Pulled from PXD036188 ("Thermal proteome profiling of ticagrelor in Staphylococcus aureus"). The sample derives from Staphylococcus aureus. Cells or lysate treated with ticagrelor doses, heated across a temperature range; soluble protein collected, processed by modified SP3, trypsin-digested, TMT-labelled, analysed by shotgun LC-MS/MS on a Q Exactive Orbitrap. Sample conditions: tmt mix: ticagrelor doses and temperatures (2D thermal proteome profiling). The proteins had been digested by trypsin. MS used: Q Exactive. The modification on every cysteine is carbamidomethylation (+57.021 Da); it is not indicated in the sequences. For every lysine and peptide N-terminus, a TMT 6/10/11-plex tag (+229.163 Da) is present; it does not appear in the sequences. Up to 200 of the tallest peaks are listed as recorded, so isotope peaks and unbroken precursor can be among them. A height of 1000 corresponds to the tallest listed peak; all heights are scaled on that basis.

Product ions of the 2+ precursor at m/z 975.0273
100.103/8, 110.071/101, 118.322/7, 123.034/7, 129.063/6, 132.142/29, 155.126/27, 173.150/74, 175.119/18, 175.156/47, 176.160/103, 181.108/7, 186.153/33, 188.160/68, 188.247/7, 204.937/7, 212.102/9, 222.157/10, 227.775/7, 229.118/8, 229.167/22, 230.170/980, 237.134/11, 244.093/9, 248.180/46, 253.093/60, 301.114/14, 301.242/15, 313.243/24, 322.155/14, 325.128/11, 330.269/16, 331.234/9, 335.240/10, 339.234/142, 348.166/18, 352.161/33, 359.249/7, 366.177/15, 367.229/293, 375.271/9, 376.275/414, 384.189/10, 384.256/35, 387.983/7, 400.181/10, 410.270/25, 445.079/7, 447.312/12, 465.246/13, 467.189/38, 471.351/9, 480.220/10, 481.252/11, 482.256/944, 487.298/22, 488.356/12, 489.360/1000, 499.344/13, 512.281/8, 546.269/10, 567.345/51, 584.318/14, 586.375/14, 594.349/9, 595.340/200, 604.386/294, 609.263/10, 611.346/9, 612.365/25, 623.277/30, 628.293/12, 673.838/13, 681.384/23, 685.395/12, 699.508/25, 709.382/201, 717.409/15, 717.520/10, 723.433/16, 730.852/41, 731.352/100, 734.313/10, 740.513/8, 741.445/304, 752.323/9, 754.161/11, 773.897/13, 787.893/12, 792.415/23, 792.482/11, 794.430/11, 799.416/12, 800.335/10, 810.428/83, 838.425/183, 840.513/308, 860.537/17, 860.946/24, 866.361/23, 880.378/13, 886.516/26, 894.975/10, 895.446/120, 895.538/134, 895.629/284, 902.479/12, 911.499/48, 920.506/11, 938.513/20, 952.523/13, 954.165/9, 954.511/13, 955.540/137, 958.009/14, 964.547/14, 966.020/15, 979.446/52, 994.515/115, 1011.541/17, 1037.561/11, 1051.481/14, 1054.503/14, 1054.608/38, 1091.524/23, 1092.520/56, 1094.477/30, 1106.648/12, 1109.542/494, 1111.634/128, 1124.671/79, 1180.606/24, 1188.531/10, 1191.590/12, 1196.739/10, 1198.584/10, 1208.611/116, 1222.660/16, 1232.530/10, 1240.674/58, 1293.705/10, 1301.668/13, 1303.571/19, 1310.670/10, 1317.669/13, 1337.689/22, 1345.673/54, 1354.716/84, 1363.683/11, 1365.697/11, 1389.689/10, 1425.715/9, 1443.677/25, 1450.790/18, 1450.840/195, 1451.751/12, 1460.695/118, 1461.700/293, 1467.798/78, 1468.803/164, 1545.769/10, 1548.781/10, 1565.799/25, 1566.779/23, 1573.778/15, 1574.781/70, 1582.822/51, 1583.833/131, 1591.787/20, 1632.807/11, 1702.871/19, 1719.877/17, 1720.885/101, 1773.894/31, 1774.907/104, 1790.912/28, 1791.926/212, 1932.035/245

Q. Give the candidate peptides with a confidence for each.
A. HDINEGVDVHDLK (near certain, 99%)

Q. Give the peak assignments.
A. 110.07 = immonium H, 229.12 = internal-DI, 230.17 = tag ion, 237.13 = internal-VH, 244.09 = internal-NE, 253.09 = internal-HD, 301.11 = internal-NEG, 339.23 = a1, 352.16 = internal-DVH, 359.25 = y1-NH3, 366.18 = internal-HDL, 367.23 = b1, 376.28 = y1, 400.18 = internal-NEGV, 465.25 = internal-VHDL, 467.19 = internal-DVHD, 471.35 = y2-H2O, 482.26 = b2, 489.36 = y2, 546.27 = b8-H2O(2+), 567.35 = a3, 586.38 = y3-H2O, 595.34 = b3, 604.39 = y3, 681.38 = a4, 709.38 = b4, 723.43 = y4-H2O, 730.85 = b11(2+), 741.45 = y4, 810.43 = a5, 838.43 = b5, 840.51 = y5, 895.45 = b6, 938.51 = y6-NH3, 955.54 = y6, 966.02 = p-H2O(2+), 994.52 = b7, 1054.61 = y7, 1091.52 = b8-H2O, 1092.52 = b8-NH3, 1109.54 = b8, 1111.63 = y8, 1191.59 = b9-NH3, 1208.61 = b9, 1222.66 = y9-H2O, 1240.67 = y9, 1317.67 = a10, 1337.69 = y10-NH3, 1345.67 = b10, 1354.72 = y10, 1443.68 = b11-NH3, 1460.70 = b11, 1467.80 = y11, 1565.80 = y12-NH3, 1573.78 = b12, 1582.82 = y12

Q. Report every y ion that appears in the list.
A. y1, y2, y3, y4, y5, y6, y7, y8, y9, y10, y11 and y12.

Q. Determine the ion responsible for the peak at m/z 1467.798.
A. m/z: 1467.798 | Ion: y11 | Description: the last 11 residues (INEGVDVHDLK), charge 1+

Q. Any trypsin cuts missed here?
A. None.